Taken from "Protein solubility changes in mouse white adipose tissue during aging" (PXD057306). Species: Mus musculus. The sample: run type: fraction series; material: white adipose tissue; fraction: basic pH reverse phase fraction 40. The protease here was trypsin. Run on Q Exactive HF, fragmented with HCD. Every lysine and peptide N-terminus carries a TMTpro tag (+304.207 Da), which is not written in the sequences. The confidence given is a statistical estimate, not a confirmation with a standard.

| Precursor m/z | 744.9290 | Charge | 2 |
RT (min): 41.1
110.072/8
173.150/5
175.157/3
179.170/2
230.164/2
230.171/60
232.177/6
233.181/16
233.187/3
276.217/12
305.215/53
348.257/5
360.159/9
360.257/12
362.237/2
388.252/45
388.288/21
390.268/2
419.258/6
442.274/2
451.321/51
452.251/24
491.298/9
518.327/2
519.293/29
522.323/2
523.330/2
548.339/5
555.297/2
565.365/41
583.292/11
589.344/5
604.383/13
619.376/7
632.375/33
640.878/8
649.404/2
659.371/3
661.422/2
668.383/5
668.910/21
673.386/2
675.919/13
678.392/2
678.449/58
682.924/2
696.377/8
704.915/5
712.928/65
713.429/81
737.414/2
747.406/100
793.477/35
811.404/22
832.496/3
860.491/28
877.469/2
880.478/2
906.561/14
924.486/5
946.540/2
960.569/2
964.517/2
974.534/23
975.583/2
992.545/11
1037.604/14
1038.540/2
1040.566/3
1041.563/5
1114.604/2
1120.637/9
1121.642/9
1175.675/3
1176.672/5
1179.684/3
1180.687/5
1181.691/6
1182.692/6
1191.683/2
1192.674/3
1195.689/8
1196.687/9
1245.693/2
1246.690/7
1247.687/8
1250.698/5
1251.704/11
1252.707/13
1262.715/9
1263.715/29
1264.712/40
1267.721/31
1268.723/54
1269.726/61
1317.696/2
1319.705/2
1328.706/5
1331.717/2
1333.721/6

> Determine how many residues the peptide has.
Number of residues: 7.

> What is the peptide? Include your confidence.
M[+15.9949]MLDLNK
Posterior probability: 99%

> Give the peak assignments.
305.215 whole tag; 360.159 internal MLD; 451.321 y1; 452.251 b1; 519.293 b2-CH4SO; 548.339 y2-NH3; 555.297 a2; 565.365 y2; 583.292 b2; 632.375 b3-CH4SO; 661.422 y3-NH3; 668.383 a3; 678.449 y3; 696.377 b3; 712.928 precursor-CH4SO 2+; 713.429 precursor-CH4SO 2+ iso1; 747.406 b4-CH4SO; 793.477 y4; 811.404 b4; 860.491 b5-CH4SO; 906.561 y5; 924.486 b5; 974.534 b6-CH4SO; 1037.604 y6; 1038.540 b6

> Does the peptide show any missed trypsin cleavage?
No missed sites.

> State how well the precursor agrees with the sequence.
Calculated m/z 744.9241 implies an error of +6.5 ppm.

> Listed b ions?
b1, b2, b3, b4, b5 and b6.

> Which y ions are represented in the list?
y1, y2, y3, y4, y5 and y6.